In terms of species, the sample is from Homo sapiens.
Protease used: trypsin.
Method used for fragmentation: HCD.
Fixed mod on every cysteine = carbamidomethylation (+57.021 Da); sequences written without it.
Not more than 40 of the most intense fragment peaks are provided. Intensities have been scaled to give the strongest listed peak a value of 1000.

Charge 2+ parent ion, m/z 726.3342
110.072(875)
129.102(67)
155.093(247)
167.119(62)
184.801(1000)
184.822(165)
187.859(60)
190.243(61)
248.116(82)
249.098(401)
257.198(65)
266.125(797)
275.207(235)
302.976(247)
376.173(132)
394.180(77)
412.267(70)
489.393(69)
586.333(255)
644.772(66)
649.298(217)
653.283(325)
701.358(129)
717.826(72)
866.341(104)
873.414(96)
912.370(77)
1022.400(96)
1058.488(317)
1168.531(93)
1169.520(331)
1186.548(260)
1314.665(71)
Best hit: HQQGQGDDSSHKK, 0.99
Mods: none
Chemical formula: C57H90N22O23
Theoretical neutral mass: 1450.6549 Da
Bonds covered: 8 of 12
Neutral mass: 1450.654 Da
Stretches of unproven order: H1-Q2, G4-Q5, G6-D7
Peaks accounted for:
110.072 imm H
129.102 y1-H2O
248.116 b2-H2O
249.098 b2-NH3
257.198 y2-H2O
266.125 b2
275.207 y2
376.173 b3-H2O
394.180 b3
412.267 y3
586.333 y5
644.772 b12-NH3²⁺
649.298 y12-NH3²⁺
653.283 b12²⁺
701.358 y6
717.826 p-NH3²⁺
866.341 b8
873.414 y8
1022.400 b10-H2O
1058.488 y10
1168.531 y11-H2O
1169.520 y11-NH3
1186.548 y11